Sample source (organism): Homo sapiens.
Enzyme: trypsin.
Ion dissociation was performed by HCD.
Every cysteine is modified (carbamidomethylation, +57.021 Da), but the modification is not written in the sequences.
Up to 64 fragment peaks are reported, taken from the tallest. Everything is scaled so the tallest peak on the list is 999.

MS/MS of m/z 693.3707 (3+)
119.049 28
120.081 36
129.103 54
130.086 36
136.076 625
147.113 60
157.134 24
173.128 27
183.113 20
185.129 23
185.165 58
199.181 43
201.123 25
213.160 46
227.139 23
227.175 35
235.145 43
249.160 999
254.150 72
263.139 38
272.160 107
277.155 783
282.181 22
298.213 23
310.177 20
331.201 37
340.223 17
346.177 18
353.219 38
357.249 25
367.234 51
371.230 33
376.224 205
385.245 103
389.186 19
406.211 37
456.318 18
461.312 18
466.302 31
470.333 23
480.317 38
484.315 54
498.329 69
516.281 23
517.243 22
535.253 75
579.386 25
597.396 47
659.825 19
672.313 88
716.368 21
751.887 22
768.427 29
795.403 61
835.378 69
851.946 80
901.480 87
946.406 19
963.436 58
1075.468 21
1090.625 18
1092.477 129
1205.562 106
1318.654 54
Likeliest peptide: LYVLSALLIEQYHEQMK
Certainty: 99%
Lower-ranked matches: none in contention
Modified residues: none
Theoretical neutral mass: 2077.0918 Da
Backbone bonds with an ion: 14 of 16
From protein: WD repeat-containing protein 35 (WDR35, Q9P2L0)
Organism: Homo sapiens
Order not shown by the fragments: L1-Y2, Q15-M16
Fragment ions:
119.049 28 ?
120.081 36 ?
129.103 54 y1-H2O
130.086 36 y1-NH3
136.076 625 immonium Y
147.113 60 y1
157.134 24 int. AL-CO
173.128 27 int. LS-CO
183.113 20 int. LS-H2O
185.129 23 int. AL
185.165 58 int. VL-CO
199.181 43 int. LL-CO
201.123 25 int. LS
213.160 46 int. VL
227.139 23 ?
227.175 35 int. LL
235.145 43 int. YV-CO
249.160 999 a2
254.150 72 int. LSA-H2O
263.139 38 int. YV
272.160 107 int. LSA
277.155 783 b2
282.181 22 ?
298.213 23 int. ALL
310.177 20 ?
331.201 37 ?
340.223 17 ?
346.177 18 ?
353.219 38 ?
357.249 25 ?
367.234 51 ?
371.230 33 int. VLSA
376.224 205 b3
385.245 103 int. LSAL
389.186 19 y3-NH3
406.211 37 y3
456.318 18 ?
461.312 18 ?
466.302 31 ?
470.333 23 ?
480.317 38 ?
484.315 54 ?
498.329 69 ?
516.281 23 ?
517.243 22 y4-H2O
535.253 75 y4
579.386 25 ?
597.396 47 ?
659.825 19 y10++
672.313 88 y5
716.368 21 y11++
751.887 22 y12++
768.427 29 ?
795.403 61 y13++
835.378 69 y6
851.946 80 y14++
901.480 87 y15++
946.406 19 y7-NH3
963.436 58 y7
1075.468 21 ?
1090.625 18 ?
1092.477 129 y8
1205.562 106 y9
1318.654 54 y10